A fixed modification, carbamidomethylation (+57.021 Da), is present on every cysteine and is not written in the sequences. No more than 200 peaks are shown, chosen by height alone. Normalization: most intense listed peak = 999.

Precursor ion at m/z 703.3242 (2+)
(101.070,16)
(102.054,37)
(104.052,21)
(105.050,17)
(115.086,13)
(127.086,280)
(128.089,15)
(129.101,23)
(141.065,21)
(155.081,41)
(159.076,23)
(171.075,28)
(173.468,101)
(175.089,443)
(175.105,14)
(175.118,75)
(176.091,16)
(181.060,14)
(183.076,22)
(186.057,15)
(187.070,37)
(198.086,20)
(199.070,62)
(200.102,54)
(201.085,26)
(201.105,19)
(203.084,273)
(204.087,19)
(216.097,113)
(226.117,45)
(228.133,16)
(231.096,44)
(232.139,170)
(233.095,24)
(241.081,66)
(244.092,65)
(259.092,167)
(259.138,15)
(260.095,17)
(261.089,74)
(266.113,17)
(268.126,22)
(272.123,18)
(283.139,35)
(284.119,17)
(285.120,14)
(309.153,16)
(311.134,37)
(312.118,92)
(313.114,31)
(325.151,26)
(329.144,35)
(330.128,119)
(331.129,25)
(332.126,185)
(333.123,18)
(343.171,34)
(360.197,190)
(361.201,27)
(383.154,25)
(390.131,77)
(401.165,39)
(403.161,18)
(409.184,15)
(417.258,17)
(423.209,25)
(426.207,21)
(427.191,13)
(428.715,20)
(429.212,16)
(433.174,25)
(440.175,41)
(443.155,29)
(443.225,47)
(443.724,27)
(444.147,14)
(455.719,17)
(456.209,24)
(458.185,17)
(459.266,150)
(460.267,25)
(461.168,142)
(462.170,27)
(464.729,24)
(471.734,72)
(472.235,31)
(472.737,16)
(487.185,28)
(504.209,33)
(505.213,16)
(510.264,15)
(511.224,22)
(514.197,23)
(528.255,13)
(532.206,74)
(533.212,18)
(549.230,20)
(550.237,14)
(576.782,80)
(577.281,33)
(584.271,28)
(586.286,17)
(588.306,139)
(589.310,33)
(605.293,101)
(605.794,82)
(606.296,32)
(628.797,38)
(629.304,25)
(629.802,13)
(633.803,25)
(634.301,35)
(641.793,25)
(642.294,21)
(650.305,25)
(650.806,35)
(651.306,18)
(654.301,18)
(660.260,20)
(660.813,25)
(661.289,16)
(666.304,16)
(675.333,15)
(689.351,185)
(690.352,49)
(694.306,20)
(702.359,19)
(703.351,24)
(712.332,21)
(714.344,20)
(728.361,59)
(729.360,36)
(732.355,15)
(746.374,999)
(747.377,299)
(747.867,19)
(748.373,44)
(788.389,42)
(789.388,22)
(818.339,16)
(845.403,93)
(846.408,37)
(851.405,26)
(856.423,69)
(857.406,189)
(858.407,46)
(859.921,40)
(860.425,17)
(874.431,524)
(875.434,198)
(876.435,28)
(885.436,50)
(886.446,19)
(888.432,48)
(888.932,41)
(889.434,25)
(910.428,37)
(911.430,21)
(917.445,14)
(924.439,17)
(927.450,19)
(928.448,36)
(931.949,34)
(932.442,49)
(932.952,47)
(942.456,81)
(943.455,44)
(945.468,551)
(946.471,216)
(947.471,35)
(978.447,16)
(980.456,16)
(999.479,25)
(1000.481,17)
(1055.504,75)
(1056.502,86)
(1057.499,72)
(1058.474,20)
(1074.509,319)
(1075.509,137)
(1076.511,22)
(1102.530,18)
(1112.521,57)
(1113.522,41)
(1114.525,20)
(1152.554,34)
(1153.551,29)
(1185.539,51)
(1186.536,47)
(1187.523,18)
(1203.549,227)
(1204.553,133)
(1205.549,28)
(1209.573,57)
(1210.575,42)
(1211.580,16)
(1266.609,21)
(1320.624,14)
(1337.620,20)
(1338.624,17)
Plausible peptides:
#1 AMEEAQGTEVQGR: 99%
Modified residues: none
Molecular formula: C55H92N18O23S
Mass error: +2.5 ppm
Backbone bonds with an ion: 11 of 12
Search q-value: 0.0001
Stretches of unproven order: A1-M2
Fragment ions: 175.118 y1 +R; 232.139 y2 +G; 360.197 y3 +Q; 459.266 y4 +V; 588.306 y5 +E; 689.351 y6 +T; 746.374 y7 +G; 874.431 y8 +Q; 945.468 y9 +A; 1074.509 y10 +E; 1203.549 y11 +E; 203.084 b2 +AM; 332.126 b3 +E; 461.168 b4 +E; 532.206 b5 +A; 660.260 b6 +Q; 818.339 b8 +GT; 343.171 y3-NH3; 728.361 y7-H2O; 856.423 y8-H2O; 857.406 y8-NH3; 428.715 y8-H2O++; 927.450 y9-H2O; 928.448 y9-NH3; 464.729 y9-NH3++; 1056.502 y10-H2O; 1185.539 y11-H2O; 443.155 b4-H2O; 514.197 b5-H2O; 175.089 a2; 433.174 a4; 504.209 a5; 694.306 parent-H2O++; 141.065 GT-H2O internal; 159.076 GT internal; 183.076 EA-H2O internal; 200.102 AQ internal; 201.085 EA internal; 228.133 VQ internal; 231.096 TE internal; 233.095 ME-CO internal; 241.081 EE-H2O internal; 259.092 EE internal; 261.089 ME internal; 311.134 EAQ-H2O internal; 312.118 EEA-H2O internal; 329.144 EAQ internal; 330.128 EEA internal; 390.131 MEE internal; 458.185 EEAQ internal; 101.070 imm(Q); 102.054 imm(E); 104.052 imm(M); 176.091 a2 isotope; 201.105 AQ internal isotope; 204.087 b2 isotope; 260.095 EE internal isotope; 331.129 EEA internal isotope; 361.201 y3 isotope; 429.212 y8-H2O++ isotope; 460.267 y4 isotope; 462.170 b4 isotope; 505.213 a5 isotope; 533.212 b5 isotope; 589.310 y5 isotope; 690.352 y6 isotope; 729.360 y7-H2O isotope; 747.377 y7 isotope; 858.407 y8-NH3 isotope; 875.434 y8 isotope; 876.435 y8 2nd isotope; 946.471 y9 isotope; 947.471 y9 2nd isotope; 1057.499 y10-H2O isotope; 1075.509 y10 isotope; 1076.511 y10 2nd isotope; 1186.536 y11-H2O isotope; 1204.553 y11 isotope; 1205.549 y11 2nd isotope

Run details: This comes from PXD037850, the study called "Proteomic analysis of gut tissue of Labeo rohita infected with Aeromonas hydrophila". The analysed material came from Labeo rohita. Conditions of this sample: material: intestine tissue; treatment: vehicle (PBS injection); time: 48 hours post infection. enzyme=trypsin. Fragmentation was carried out by HCD, with Orbitrap Fusion as the instrument.